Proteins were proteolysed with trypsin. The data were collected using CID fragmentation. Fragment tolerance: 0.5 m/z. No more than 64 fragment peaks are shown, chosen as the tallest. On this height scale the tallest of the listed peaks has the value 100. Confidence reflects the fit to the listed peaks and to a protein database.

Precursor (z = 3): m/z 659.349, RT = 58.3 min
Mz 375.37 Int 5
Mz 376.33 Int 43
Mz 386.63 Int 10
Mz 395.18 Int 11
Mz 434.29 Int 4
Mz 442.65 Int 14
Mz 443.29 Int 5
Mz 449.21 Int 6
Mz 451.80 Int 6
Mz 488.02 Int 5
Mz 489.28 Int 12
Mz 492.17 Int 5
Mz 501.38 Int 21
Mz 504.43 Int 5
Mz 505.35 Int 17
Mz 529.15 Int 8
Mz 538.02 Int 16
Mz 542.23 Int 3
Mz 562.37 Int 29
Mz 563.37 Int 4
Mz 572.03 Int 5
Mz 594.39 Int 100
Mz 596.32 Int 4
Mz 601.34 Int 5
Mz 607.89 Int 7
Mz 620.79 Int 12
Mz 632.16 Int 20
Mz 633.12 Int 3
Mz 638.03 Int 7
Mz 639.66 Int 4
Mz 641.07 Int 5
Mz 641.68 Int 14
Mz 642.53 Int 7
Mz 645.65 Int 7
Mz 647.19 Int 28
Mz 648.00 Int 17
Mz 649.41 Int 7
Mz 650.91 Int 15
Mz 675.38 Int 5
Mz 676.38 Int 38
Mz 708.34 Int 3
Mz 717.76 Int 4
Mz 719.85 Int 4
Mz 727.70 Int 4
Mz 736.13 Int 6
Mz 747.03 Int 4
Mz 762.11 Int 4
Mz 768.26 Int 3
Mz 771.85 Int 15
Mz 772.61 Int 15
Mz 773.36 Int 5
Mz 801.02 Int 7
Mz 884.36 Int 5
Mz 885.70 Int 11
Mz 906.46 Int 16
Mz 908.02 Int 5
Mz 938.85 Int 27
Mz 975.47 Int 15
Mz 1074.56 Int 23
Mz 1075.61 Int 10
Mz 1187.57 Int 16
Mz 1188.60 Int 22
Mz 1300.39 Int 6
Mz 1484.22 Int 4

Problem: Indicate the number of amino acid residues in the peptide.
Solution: Length: 16 residues.

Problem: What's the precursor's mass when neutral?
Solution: Multiplying (m/z − 1.00728) by 3 gives a neutral mass of 1975.025 Da.

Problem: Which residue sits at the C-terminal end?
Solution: The residue is lysine (K).

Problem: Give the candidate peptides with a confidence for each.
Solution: SGTNC(+57.02)LENVVILNGEK(+229.16), confident, 99%

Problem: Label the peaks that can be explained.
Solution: 376.33: y1 +K(+229.16); 505.35: y2 +E; 562.37: y3 +G; 676.38: y4 +N; 395.18: y5++ +L; 451.80: y6++ +I; 501.38: y7++ +V; 607.89: y9++ +NV; 975.47: b9; 1074.56: b10 +V; 538.02: b10++; 1187.57: b11 +I; 594.39: b11++; 650.91: b12++ +L; 801.02: b15++ +NGE; 492.17: a5; 563.37: y3 M+1; 1075.61: b10 M+1

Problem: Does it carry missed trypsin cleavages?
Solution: Missed cleavages: none.

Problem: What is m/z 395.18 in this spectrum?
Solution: m/z 395.18 is identified as y5++, representing the last 5 residues (LNGEK), charge 2+.